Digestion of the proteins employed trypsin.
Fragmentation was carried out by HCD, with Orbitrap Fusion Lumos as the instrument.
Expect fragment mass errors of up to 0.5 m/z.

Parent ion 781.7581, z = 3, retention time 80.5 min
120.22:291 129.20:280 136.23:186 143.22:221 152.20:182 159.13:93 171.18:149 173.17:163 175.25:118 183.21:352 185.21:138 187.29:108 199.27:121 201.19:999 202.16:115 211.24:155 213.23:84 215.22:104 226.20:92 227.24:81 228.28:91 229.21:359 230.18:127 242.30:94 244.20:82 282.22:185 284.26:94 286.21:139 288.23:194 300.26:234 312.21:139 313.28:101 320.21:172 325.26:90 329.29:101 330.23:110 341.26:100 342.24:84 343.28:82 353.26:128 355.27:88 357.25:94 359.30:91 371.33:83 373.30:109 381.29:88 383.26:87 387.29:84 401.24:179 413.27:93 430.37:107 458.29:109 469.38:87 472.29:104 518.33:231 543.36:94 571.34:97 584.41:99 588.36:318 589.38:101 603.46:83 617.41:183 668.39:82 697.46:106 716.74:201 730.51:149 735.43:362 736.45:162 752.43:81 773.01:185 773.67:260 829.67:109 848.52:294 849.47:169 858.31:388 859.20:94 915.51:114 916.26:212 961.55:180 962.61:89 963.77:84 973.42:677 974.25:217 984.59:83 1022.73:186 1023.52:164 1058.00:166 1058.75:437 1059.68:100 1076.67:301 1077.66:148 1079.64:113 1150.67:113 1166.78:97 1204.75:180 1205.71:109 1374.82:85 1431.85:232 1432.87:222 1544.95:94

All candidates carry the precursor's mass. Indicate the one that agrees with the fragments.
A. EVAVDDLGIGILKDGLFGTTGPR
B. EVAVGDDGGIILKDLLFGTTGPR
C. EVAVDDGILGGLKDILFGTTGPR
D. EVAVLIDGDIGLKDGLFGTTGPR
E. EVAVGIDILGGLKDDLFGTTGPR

Candidate C: EVAVDDGILGGLKDILFGTTGPR.

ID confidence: almost certain, 99%
Marked peaks:
120.22  Imm-F
175.25  y1
201.19  a2
229.21  b2
282.22  b3-H2O
300.26  b3
312.21  y3-NH3
329.29  y3
381.29  b4-H2O
413.27  y4-NH3
430.37  y4
571.34  y6-NH3
588.36  y6
589.38  y6 M+1
716.74  y14^2
735.43  y7
736.45  y7 M+1
773.01  y15^2
829.67  y16^2
848.52  y8
849.47  y8 M+1
858.31  y17^2
915.51  y18^2
961.55  y9
962.61  y9 M+1
973.42  y19^2
1022.73  y20^2
1076.67  y10
1077.66  y10 M+1
1204.75  y11
1205.71  y11 M+1
1374.82  y13
1431.85  y14
1432.87  y14 M+1
1544.95  y15